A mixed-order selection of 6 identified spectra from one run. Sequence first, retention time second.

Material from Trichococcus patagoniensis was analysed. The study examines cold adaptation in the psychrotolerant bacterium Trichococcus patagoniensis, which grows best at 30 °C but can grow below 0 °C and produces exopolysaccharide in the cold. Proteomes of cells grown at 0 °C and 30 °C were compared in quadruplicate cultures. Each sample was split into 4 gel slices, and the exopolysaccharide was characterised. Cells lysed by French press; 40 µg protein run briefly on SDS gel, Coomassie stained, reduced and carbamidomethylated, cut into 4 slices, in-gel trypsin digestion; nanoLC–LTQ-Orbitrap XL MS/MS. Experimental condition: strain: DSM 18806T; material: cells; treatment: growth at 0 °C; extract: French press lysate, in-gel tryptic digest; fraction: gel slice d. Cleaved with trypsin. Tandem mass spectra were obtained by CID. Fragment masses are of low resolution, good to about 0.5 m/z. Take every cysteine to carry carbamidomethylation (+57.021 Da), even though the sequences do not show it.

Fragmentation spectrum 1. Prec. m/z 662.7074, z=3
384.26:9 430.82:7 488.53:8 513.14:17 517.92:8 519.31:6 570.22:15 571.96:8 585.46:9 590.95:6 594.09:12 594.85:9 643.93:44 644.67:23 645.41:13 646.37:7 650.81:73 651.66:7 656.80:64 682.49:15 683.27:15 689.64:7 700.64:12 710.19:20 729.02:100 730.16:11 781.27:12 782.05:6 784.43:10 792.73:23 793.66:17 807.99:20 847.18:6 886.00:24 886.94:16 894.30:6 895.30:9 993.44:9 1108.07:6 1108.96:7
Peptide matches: {"QSGEQGIVLVDTIKELTR": 0.99}
Fragment ions: 430.82 y7^2; 488.53 y8^2; 643.93 y11^2; 700.64 y12^2; 729.02 y13^2; 886.00 y16^2; 384.26 b4-H2O; 513.14 b5-NH3; 570.22 b6-NH3; 683.27 b7-NH3; 781.27 b8-H2O; 993.44 b10-H2O; 847.18 b16-H2O^2; 656.80 parent-H2O^3
Recorded at 48.3 min

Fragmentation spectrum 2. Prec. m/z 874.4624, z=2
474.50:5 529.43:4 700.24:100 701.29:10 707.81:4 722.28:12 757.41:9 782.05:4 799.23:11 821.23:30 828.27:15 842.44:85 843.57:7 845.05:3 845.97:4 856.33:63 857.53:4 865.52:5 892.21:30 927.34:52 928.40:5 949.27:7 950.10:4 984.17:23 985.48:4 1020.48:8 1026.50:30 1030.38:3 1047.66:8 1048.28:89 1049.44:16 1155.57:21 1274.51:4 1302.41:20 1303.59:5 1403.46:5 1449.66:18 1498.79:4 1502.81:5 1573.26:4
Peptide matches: {"GKIM[+15.9949]FEVAGVPEEVAR": 0.99}
Fragment ions: 700.24 y6; 799.23 y7; 856.33 y8; 927.34 y9; 1026.50 y10; 1155.57 y11; 1302.41 y12; 1449.66 y13; 845.97 y15^2; 722.28 b6; 821.23 b7; 892.21 b8; 949.27 b9; 1048.28 b10; 1274.51 b12; 1403.46 b13; 1502.81 b14; 1030.38 b10-H2O; 1020.48 a10; 865.52 parent-H2O^2; 701.29 y6 iso1; 928.40 y9 iso1; 950.10 b9 iso1; 1049.44 b10 iso1; 1303.59 y12 iso1
Recorded at 31.5 min

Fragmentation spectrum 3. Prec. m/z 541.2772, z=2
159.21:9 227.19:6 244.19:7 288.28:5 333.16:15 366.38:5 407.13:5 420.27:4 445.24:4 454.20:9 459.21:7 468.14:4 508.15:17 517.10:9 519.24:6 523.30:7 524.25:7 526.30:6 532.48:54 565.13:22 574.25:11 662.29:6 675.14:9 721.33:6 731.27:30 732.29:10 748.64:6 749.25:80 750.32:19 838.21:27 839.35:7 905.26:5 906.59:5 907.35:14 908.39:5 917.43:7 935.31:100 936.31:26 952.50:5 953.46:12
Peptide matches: {"SRYTGPSWK": 0.99}
Fragment ions: 333.16 y2; 420.27 y3; 517.10 y4; 574.25 y5; 675.14 y6; 838.21 y7; 244.19 b2; 407.13 b3; 508.15 b4; 565.13 b5; 662.29 b6; 749.25 b7; 935.31 b8; 227.19 b2-NH3; 731.27 b7-H2O; 917.43 b8-H2O; 721.33 a7; 907.35 a8; 532.48 parent-H2O^2; 159.21 Imm-W; 750.32 b7 iso1; 839.35 y7 iso1; 936.31 b8 iso1
Recorded at 17.5 min

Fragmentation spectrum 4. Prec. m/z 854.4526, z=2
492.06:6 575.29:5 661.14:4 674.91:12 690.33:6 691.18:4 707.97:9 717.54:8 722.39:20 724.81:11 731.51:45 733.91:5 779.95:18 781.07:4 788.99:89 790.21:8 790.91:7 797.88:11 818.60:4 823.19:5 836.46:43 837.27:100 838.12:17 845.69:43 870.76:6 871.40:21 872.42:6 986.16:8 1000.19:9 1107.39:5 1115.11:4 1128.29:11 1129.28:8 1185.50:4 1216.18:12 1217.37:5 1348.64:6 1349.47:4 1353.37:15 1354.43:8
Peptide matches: {"KLLHTEDYKGYLDL": 0.99}
Fragment ions: 707.97 y6; 871.40 y7; 986.16 y8; 1115.11 y9; 1216.18 y10; 1353.37 y11; 733.91 y12^2; 492.06 b4; 837.27 b7; 1000.19 b8; 1128.29 b9; 1185.50 b10; 1348.64 b11; 674.91 b11^2; 731.51 b12^2; 788.99 b13^2; 724.81 y12-H2O^2; 575.29 b5-H2O; 722.39 b6 or b12-H2O^2; 838.12 b7 iso1; 872.42 y7 iso1; 1129.28 b9 iso1; 1217.37 y10 iso1; 1349.47 b11 iso1; 1354.43 y11 iso1
Recorded at 33.6 min

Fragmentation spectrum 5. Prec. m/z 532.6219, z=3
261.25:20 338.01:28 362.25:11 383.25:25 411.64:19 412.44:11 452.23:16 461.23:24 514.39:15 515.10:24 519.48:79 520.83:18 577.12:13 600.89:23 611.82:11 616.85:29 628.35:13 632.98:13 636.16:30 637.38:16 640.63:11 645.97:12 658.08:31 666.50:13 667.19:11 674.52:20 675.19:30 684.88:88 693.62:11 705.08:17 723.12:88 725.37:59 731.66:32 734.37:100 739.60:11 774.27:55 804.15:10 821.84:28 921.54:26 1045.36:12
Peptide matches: {"KVYQGVVVSDKMDK": 0.99}
Fragment ions: 261.25 y4^2; 636.16 y5; 723.12 y6; 362.25 y6^2; 411.64 y7^2; 461.23 y8^2; 684.88 y12^2; 734.37 y13^2; 675.19 b6; 338.01 b6^2; 774.27 b7; 725.37 b13^2; 705.08 y6-H2O; 452.23 y8-H2O^2
Recorded at 16.8 min

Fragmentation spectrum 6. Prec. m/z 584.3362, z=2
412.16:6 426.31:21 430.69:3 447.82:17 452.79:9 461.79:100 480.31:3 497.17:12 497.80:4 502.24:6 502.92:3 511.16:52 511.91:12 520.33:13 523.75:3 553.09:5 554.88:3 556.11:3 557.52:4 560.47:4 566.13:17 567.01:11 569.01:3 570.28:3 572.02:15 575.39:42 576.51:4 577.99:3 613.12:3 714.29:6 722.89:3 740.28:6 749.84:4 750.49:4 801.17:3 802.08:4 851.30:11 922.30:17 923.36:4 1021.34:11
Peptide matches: {"ASLRQGTHAVK": 0.99}
Fragment ions: 740.28 y7; 613.12 b6; 714.29 b7; 851.30 b8; 426.31 b8^2; 922.30 b9; 461.79 b9^2; 1021.34 b10; 511.16 b10^2; 452.79 b9-H2O^2; 575.39 parent-H2O^2; 923.36 b9 iso1
Recorded at 7.1 min